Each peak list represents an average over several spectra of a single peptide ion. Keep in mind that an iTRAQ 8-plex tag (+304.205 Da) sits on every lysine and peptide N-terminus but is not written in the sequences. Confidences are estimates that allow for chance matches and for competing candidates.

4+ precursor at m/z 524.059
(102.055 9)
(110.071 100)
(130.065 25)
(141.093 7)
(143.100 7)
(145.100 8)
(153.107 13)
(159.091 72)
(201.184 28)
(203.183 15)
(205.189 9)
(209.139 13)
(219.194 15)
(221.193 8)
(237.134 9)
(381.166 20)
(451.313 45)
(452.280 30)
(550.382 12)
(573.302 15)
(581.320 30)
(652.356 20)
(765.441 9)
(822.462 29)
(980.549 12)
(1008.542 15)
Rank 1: FEALGWHVIWVK
P(correct): 0.99
Calculated monoisotopic mass: 2092.2083 Da
Explained intensity: 76%
Bond coverage: 9 of 11
Order not fixed by the main ion series: V8-W10
Fragment matches: immonium E (102.055), immonium H (110.071), immonium W (159.091), int(HV-CO) (209.139), int(HV) (237.134), int(GWH) (381.166), y1 (451.313), b1 (452.280), y2 (550.382), b7++ (573.302), b2 (581.320), b3 (652.356), b4 (765.441), b5 (822.462), a6 (980.549), b6 (1008.542)

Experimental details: Sample: Arabidopsis thaliana. These are HCD spectra.